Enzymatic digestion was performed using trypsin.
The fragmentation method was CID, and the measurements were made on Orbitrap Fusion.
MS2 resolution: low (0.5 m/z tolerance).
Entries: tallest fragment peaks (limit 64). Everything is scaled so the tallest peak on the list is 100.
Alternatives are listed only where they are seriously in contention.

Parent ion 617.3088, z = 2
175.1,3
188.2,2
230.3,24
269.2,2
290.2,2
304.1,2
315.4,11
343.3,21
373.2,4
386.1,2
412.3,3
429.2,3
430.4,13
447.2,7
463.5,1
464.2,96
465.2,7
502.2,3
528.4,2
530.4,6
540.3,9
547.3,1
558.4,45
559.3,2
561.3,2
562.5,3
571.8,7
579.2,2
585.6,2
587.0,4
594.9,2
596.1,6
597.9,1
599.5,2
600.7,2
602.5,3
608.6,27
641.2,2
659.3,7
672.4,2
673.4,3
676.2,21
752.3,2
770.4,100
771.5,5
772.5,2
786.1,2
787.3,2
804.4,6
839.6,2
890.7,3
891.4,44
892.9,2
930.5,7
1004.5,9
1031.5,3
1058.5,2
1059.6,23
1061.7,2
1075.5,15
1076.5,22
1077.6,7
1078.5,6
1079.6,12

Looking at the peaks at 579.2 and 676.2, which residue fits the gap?
Delta = 97.0; match: proline (P) (residue mass 97.1).

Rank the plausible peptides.
[+229.1629]-ISQPDC[+57.0215]ER, 0.99

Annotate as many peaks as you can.
* 770.4 = b5
* 464.2 = y3
* 558.4 = b3
* 891.4 = y7
* 608.6 = parent-H2O²⁺
* 1059.6 = b7
* 676.2 = y5
* 343.3 = b1
* 430.4 = b2
* 315.4 = a1
* 540.3 = b3-H2O
* 930.5 = b6
* 465.2 = y3 M+1
* 447.2 = y3-NH3
* 659.3 = y5-NH3
* 530.4 = a3
* 804.4 = y6
* 771.5 = b5 M+1
* 412.3 = b2-H2O
* 175.1 = y1
* 1031.5 = a7
* 787.3 = y6-NH3
* 579.2 = y4
* 559.3 = b3 M+1

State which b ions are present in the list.
b1, b2, b3, b5, b6 and b7.

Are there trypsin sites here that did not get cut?
None were missed.